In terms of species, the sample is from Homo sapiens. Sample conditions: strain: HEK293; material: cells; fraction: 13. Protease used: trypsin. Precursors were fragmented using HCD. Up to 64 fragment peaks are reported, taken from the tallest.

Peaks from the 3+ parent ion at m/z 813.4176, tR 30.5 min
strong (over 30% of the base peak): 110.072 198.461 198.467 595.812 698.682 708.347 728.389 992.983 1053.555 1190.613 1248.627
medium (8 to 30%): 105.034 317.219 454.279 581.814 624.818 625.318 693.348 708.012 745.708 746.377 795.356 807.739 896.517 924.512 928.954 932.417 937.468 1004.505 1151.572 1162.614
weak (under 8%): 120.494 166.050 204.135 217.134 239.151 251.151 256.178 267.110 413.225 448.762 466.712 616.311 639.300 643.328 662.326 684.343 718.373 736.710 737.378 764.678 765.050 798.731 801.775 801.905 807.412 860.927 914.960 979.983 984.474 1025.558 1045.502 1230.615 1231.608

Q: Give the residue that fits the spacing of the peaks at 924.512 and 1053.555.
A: Taking the difference yields 129.043, in agreement with glutamate (E), residue mass 129.043.

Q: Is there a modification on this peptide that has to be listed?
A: No, none to report.

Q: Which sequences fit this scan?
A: VRGVAMNPVEHPFGGGNHQHIGK
Assignment confidence: 99%

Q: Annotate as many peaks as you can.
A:
1053.56 → b10
110.07 → imm. H
1248.63 → y12
728.39 → b7
1190.61 → b11
595.81 → b11^2+
992.98 → b19^2+
625.32 → y12^2+ isotope
624.82 → y12^2+
454.28 → y4
924.51 → b9
1151.57 → y11
807.74 → p-17^3+
928.95 → b18^2+
1004.51 → y10
746.38 → b14^2+
693.35 → y13^2+
317.22 → y3
896.52 → a9
1162.61 → a11
204.14 → y2
1025.56 → a10
737.38 → b14-18^2+
984.47 → b19-17^2+
1231.61 → y12-17
413.23 → b8^2+
239.15 → b2-17
251.15 → internal-HI
256.18 → b2
267.11 → internal-EH